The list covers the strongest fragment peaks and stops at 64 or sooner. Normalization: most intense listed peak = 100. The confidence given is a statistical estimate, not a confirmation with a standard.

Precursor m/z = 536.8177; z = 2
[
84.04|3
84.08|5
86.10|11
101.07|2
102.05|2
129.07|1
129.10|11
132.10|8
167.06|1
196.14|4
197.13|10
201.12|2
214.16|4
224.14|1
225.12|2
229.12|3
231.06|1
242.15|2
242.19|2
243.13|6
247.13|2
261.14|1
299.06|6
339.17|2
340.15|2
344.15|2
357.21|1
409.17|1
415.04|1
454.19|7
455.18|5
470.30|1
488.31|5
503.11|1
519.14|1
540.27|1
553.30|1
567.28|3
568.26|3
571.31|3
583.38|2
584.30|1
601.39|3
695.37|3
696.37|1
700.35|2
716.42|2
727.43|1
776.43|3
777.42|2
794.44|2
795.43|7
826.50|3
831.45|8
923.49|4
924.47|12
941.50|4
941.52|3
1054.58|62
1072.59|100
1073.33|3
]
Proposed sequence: KILEVSGVDL
Certainty: 90%
PTMs: none
Elemental formula: C48H85N11O16
Calculated mass: 1071.6176 Da
Mass error: +3.0 ppm
Matched intensity: 16%
From protein: InaD-like protein (PATJ, Q8NI35)
Position in protein: 1124-1133
Protein's organism: Homo sapiens
Identified fragments: {"84.04": "imm E-18", "84.08": "imm K-17", "86.10": "imm L/I", "102.05": "imm E", "132.10": "y1", "229.12": "y2-18", "242.19": "b2", "247.13": "y2", "571.31": "y6-18", "583.38": "b5", "700.35": "y7-18", "727.43": "b7", "826.50": "b8", "831.45": "y8", "941.52": "b9"}
Another precursor seems to contribute: QLDDLKVEL (2+), giving b2 242.15, y2 261.14, y4 488.31, y5 601.39, y6 716.42, b8 941.50

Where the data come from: The biological source of the sample is Homo sapiens. Recorded for this sample: run type: fraction series; strain: SK-N-MC expressing HLA-A*02:01; material: cells; health: Ewing sarcoma; treatment: untreated; extract: HLA class I peptides (bb7.2 immunoprecipitation); fraction: 4. Which protease was used? None; the peptides were measured undigested. Instrument for these spectra: Orbitrap Fusion.